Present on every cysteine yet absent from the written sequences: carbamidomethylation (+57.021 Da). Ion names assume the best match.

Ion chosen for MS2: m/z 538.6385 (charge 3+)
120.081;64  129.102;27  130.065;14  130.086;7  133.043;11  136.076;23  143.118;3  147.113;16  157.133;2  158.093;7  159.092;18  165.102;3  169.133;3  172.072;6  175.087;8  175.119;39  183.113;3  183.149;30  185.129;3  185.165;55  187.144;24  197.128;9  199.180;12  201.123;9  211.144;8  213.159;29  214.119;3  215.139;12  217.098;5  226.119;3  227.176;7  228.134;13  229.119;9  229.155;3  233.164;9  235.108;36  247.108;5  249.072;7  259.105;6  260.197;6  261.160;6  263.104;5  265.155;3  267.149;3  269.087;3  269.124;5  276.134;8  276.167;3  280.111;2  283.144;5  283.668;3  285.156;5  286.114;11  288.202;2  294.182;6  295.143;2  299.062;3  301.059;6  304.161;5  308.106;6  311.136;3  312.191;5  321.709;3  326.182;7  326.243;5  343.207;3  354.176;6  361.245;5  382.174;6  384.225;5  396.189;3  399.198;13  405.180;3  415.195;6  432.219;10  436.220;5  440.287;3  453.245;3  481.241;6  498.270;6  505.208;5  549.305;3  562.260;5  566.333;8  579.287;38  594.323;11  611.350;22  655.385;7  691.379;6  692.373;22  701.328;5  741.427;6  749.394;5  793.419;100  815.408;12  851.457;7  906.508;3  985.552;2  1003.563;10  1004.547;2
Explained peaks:
  793.42 y6
  120.08 imm(F)
  185.17 a2
  175.12 y1
  579.29 y4
  183.15 int PI-CO
  213.16 b2
  187.14 int IT-CO
  611.35 b6
  692.37 y5
  399.20 int INGN
  228.13 int IN
  215.14 int IT
  286.11 int NGN
  594.32 b6-NH3
  1003.56 y8
  432.22 y3
  197.13 int IT-H2O
  233.16 int IF-CO
  211.14 int PI
  276.13 int FQ
  158.09 y1-NH3
  261.16 int IF
  294.18 int PIT-H2O
  691.38 b7-NH3
  172.07 int NG
  415.20 y3-NH3
  384.23 int VING
  562.26 y4-NH3
  285.16 int ING
  312.19 int PIT
  269.12 int GNP
  304.16 y2
  326.24 b3
  440.29 b4
  906.51 y7
  405.18 int FQE
  985.55 y8-H2O
First choice: LVINGNPITIFQER
Certainty: confident, 99%
Lower-ranked matches: none in contention
Modified residues: none | Elemental formula: C73H120N20O21 | Monoisotopic mass: 1612.8937 Da | Bond coverage: 11 of 13 | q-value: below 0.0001 | Source protein: Glyceraldehyde-3-phosphate dehydrogenase (GAPDH, P04406) | Protein's organism: Homo sapiens | Precursor neutral mass: 1612.894 Da | Residues whose order the peaks leave open: L1-V2, G5-N6

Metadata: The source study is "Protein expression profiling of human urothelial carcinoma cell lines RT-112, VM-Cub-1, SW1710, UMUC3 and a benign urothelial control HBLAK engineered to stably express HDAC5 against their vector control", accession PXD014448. The biological source of the sample is Homo sapiens. Conditions of this sample: strain: UM-UC-3; material: cultured cells; genotype: empty vector control; health: urothelial carcinoma; medium: DMEM GlutaMAX with 10% fetal calf serum. Proteins were subjected to digestion with trypsin. These are HCD spectra acquired on Q Exactive.